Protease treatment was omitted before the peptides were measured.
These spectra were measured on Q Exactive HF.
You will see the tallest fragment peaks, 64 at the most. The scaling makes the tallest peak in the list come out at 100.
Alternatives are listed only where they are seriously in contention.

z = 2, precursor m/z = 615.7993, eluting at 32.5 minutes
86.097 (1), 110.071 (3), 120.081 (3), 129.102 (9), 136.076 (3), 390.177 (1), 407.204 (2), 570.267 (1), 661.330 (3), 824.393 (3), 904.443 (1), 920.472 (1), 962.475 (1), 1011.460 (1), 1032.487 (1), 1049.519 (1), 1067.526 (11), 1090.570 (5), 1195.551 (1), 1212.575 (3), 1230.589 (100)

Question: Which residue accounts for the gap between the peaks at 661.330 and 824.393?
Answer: That is a gap of 163.063, so it matches tyrosine (Y) (residue mass 163.063).

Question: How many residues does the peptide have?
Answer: Length: 9 residues.

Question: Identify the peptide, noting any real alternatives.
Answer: YSRYPPREY (confidence 99%)

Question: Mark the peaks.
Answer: 136.08 is imm(Y), 390.18 is b3-NH3, 407.20 is b3, 570.27 is b4, 661.33 is y5, 824.39 is y6, 920.47 is b7, 962.48 is y7-H2O, 1032.49 is b8-NH3, 1049.52 is b8, 1067.53 is y8, 1230.59 is p

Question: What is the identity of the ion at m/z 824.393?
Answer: The peak at m/z 824.393 is assigned to y6, which represents the last 6 residues (YPPREY), charge 1+.

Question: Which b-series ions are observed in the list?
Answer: b3, b4, b7 and b8.

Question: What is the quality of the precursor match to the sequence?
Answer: Computed m/z 615.7987, giving +0.9 ppm error.

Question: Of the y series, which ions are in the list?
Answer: y5, y6 and y8.